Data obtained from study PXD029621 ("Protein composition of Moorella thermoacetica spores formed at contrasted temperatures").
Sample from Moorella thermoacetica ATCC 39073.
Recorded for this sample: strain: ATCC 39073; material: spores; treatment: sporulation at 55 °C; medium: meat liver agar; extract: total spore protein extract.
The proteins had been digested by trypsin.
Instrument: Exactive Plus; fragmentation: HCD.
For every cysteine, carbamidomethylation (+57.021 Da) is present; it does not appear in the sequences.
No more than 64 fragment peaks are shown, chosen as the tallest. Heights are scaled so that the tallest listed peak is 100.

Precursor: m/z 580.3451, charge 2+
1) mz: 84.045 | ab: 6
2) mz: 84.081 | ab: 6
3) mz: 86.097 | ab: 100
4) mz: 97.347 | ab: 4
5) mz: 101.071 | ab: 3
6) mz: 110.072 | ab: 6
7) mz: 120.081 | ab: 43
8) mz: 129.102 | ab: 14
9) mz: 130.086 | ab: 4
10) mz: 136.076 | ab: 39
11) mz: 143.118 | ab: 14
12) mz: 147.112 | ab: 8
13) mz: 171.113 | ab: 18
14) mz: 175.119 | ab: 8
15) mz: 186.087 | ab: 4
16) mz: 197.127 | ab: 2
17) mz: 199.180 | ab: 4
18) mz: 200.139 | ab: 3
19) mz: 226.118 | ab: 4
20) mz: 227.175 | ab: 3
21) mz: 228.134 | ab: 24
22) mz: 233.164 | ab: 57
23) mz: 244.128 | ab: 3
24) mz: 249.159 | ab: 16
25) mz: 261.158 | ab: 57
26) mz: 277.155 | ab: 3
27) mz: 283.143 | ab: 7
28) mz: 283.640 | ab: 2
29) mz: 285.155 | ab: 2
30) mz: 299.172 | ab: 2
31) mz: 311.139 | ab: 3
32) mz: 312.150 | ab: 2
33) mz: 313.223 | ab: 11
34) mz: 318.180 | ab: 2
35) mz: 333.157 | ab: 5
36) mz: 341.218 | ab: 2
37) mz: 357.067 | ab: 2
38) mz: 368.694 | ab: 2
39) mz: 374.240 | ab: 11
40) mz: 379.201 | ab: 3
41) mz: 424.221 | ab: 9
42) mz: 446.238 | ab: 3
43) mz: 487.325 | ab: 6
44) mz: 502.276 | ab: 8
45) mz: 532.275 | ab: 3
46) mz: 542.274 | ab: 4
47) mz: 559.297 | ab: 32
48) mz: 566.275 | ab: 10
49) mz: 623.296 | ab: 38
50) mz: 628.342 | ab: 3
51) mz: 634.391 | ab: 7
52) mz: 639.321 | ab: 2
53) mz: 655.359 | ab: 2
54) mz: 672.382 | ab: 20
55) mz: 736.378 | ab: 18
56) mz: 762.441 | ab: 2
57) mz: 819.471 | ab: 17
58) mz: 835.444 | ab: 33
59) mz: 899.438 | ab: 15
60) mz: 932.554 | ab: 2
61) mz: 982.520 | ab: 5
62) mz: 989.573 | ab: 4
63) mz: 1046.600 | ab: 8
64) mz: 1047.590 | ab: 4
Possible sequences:
- LGGLGQFLLNK 99%
Mods: none; Formula: C54H90N14O14; Theoretical neutral mass: 1158.6761 Da; Mass error: -0.4 ppm; Explained intensity: 52%; Bonds covered: 9 of 10
Ions assigned:
imm Q-NH3: 84.045
imm K-NH3: 84.081
imm L/I: 86.097
imm Q: 101.071
imm F: 120.081
y1-H2O+: 129.102
y1-NH3+: 130.086
a2+: 143.118
y1+: 147.112
b2+: 171.113
GQ internal: 186.087
LL-CO internal: 199.180
a3+: 200.139
LL internal: 227.175
b3+: 228.134
y2-NH3+: 244.128
y2+: 261.158
GGLG internal: 285.155
LGQ internal: 299.172
a4+: 313.223
GQF internal: 333.157
b4+: 341.218
y3+: 374.240
LGQF internal: 446.238
y4+: 487.325
y5+: 634.391
b7-H2O+: 655.359
y7+: 819.471
y8+: 932.554
y9+: 989.573
y10+: 1046.600
Another precursor seems to contribute: LFYLGPM[+15.9949]FR, 2+, precursor 580.30. Ions: y1+ 175.119, b3+ 424.221, y4+ 566.275, y5+ 623.296, y6+ 736.378, y7+ 899.438